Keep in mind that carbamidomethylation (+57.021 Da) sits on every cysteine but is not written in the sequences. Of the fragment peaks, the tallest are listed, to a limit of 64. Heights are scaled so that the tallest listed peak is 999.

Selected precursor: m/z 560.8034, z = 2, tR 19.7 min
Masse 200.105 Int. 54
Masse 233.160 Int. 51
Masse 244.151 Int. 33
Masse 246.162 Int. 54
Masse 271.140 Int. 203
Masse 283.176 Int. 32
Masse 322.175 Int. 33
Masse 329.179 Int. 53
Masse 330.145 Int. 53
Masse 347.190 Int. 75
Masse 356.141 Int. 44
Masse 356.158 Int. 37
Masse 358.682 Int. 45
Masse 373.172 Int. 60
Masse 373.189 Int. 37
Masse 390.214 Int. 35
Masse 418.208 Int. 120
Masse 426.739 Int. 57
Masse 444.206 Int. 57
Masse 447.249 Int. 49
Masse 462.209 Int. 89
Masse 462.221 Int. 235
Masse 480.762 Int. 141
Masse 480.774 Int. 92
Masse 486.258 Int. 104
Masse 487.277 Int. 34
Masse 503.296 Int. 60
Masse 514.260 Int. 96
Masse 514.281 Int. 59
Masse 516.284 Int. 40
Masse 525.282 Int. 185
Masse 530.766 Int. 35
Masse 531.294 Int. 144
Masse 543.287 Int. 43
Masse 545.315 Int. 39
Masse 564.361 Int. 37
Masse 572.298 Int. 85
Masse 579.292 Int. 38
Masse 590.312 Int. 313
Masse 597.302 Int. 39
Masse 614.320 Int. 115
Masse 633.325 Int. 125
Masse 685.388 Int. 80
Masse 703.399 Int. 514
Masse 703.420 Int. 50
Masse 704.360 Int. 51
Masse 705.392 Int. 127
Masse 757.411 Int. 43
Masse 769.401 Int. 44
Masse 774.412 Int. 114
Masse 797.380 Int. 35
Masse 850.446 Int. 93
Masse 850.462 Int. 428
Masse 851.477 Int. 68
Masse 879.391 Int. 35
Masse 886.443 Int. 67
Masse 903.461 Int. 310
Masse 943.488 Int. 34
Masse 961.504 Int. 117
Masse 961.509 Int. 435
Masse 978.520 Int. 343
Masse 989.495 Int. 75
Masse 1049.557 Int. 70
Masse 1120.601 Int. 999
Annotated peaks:
1120.601	prec
703.399	y6
850.462	y7
978.520	y8
590.312	y5
903.461	b8
462.221	y4
271.140	b3
525.282	y9++
531.294	b5
480.762	y8-H2O++
418.208	b4
961.504	y8-NH3
774.412	b7
514.260	b5-NH3
572.298	y5-H2O
685.388	y6-H2O
347.190	y3
1049.557	y9
373.172	KDE internal
503.296	a5
444.206	y4-H2O
329.179	y3-H2O
516.284	y9-H2O++
390.214	a4
Suggested sequence: AAQFLKDEAK
P(correct): 99%
Lower-ranked matches: none in contention
Mass error: -0.2 ppm | Intensity explained: 65% | Backbone bonds with an ion: 8 of 9 | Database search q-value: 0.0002 | Source protein: Succinate--CoA ligase [ADP-forming] subunit alpha (sucD, A0A0H3C3C4) | Position in protein: 218-227 | Taxon: Caulobacter vibrioides | Cleavage: one end was not made by the enzyme | Order not fixed by the main ion series: A9-K10

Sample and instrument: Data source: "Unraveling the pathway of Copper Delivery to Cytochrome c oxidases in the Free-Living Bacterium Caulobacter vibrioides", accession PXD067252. The sample was obtained from Caulobacter vibrioides NA1000. Experimental condition: strain: NA1000; material: whole cells. Digestion enzyme: trypsin. Analysis was carried out on timsTOF Pro.